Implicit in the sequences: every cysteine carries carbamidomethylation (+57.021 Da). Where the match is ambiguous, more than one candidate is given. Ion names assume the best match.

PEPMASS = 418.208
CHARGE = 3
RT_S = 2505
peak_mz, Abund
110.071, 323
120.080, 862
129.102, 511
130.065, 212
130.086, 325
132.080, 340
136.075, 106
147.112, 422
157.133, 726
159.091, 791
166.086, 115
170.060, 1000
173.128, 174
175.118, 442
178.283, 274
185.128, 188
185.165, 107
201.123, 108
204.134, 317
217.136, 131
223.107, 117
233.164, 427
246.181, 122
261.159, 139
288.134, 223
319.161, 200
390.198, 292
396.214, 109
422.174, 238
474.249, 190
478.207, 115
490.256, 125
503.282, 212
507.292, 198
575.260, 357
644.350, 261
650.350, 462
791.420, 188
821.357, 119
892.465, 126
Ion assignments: 110.071 -> immonium H | 120.080 -> immonium F | 129.102 -> y1-H2O | 130.086 -> y1-NH3 | 147.112 -> y1 | 159.091 -> immonium W | 246.181 -> y2 | 396.214 -> y6^2 | 422.174 -> b7-NH3^2 | 490.256 -> y8^2 | 507.292 -> y4 | 644.350 -> y5 | 791.420 -> y6 | 892.465 -> y7
Sequence: WSSTFHNFVK (99%)
Modified residues: none
Elemental formula: C60H81N15O15
Calculated mass: 1251.6037 Da
Matched intensity: 39%
Backbone bonds with an ion: 7 of 9
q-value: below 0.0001
Protein: Mitogen-activated protein kinase kinase kinase kinase 5 (MAP4K5, Q9Y4K4)
Position in protein: 246-255
Neutral mass: 1251.602 Da
Residues the ladder does not order: W1-S2, N7-F8

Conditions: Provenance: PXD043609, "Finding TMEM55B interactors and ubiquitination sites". Sample organism: Homo sapiens. Experimental condition: strain: U2OS; material: cells; genotype: overexpression of TMEM55B-GFP; extract: GFP immunoprecipitation, gel bands. Digestion protease: trypsin. Spectra were recorded on Orbitrap Fusion Lumos using HCD fragmentation.